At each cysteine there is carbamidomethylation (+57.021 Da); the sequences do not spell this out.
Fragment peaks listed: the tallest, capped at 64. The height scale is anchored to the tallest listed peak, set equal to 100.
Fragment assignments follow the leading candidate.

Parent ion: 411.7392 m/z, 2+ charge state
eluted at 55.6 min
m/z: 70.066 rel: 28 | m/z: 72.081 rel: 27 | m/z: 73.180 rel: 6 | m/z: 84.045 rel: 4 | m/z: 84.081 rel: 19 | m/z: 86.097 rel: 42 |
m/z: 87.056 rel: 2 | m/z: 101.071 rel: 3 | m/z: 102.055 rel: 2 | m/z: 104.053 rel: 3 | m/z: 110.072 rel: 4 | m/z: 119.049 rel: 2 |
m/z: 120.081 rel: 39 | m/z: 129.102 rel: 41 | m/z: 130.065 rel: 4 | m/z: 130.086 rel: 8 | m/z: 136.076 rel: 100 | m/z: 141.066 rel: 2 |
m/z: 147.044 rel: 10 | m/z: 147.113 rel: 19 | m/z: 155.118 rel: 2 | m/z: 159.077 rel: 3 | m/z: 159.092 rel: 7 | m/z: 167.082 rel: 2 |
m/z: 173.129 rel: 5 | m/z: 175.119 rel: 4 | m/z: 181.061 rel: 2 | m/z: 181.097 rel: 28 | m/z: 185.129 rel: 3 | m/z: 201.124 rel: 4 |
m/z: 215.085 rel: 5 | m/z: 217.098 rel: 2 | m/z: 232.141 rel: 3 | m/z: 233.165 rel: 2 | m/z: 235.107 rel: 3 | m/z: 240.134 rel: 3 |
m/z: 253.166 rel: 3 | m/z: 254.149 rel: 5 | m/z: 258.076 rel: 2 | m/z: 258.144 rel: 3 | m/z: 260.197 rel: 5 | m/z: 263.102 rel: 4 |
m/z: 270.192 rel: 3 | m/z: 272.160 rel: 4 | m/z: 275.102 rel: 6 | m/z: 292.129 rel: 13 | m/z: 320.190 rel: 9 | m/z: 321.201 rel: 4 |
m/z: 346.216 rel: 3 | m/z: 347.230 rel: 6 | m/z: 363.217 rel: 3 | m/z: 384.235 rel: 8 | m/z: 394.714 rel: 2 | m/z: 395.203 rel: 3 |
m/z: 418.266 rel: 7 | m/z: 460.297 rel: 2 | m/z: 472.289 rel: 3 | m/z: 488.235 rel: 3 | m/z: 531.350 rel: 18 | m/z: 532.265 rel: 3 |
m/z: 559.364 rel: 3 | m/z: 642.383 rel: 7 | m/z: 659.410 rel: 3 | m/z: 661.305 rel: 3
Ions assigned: y1 = 147.113; y2 = 260.197; y3 = 347.230; y4 = 418.266; y5 = 531.350; y6 = 659.410; b2 = 292.129; y1-H2O = 129.102; y1-NH3 = 130.086; y4-NH3^2+ = 201.124; y6-NH3 = 642.383; y6-H2O^2+ = 321.201; b2-NH3 = 275.102; AS-H2O internal = 141.066; AS internal = 159.077; LA internal = 185.129; LAS-H2O internal = 254.149; LAS internal = 272.160; imm(Q-NH3) = 84.045; imm(K-NH3) = 84.081; imm(L/I) = 86.097; imm(Q) = 101.071; imm(Y) = 136.076
Sequence: YQLASIK
Estimated confidence: high, 99%
Formula: C38H63N9O11 | Calculated monoisotopic mass: 821.4647 Da | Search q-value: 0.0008 | Precursor neutral mass: 821.464 Da | Stretches of unproven order: none

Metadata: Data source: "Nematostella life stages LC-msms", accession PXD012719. Sample source (organism): Nematostella vectensis. The proteins underwent trypsin digestion. Mass spectrometer: Q Exactive. Fragmentation method: HCD.